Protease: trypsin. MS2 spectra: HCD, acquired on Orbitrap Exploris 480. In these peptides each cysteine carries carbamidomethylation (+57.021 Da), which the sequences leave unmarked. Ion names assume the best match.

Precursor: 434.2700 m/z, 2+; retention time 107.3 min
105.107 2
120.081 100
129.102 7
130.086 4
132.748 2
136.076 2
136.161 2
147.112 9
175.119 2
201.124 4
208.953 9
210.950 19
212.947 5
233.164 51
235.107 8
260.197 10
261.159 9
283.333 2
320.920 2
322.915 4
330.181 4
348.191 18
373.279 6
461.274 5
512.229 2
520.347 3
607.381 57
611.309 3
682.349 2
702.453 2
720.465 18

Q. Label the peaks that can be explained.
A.
ion	m/z
y1 +K	147.112
y2 +L	260.197
y3 +L	373.279
y4 +F	520.347
y5 +S	607.381
y6 +L	720.465
b2 +FL	261.159
b3 +S	348.191
y1-H2O	129.102
y1-NH3	130.086
y6-H2O	702.453
b3-H2O	330.181
a2	233.164
int(LS)	201.124
int(SF)	235.107
int(LSFL)	461.274
immonium F	120.081

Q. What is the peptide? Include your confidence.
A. FLSFLLK, probability 98%

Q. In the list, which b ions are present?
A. b2 and b3.

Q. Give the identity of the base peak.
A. You are looking at immonium F at m/z 120.081, which corresponds to the immonium ion of phenylalanine.